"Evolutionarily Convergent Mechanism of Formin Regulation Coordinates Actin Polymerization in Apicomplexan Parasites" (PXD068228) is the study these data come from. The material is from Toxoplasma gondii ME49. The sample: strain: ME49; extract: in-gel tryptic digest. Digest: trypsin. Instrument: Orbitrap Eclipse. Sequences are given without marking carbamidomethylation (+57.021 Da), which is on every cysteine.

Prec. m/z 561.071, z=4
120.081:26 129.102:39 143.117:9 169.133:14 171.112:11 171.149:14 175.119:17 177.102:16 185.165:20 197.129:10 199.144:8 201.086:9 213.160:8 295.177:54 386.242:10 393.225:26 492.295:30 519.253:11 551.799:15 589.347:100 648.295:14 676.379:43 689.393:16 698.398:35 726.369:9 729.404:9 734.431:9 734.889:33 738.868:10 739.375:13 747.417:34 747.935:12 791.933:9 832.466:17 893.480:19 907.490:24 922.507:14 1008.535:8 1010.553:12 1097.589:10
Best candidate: AVKSPGKLVELDTGVASPVFAR - very likely, 90%
Modified residues: none; Chemical formula: C101H169N27O30; Monoisotopic mass: 2240.2529 Da; Explained intensity: 61%; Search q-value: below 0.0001; Precursor neutral mass: 2240.255 Da; Order not fixed by the main ion series: A1-V2, K3-S4, P5-G14, F20-A21
Annotation:
175.119: y1+
393.225: y3+
492.295: y4+
589.347: y5+
295.177: y5++
676.379: y6+
747.417: y7+
171.112: b2+
386.242: b4+
698.398: b14++
747.935: b15++
729.404: y7-H2O+
689.393: b14-H2O++
143.117: a2+
169.133: int. PV-CO
185.165: int. LV-CO
197.129: int. PV
213.160: int. LV
120.081: imm F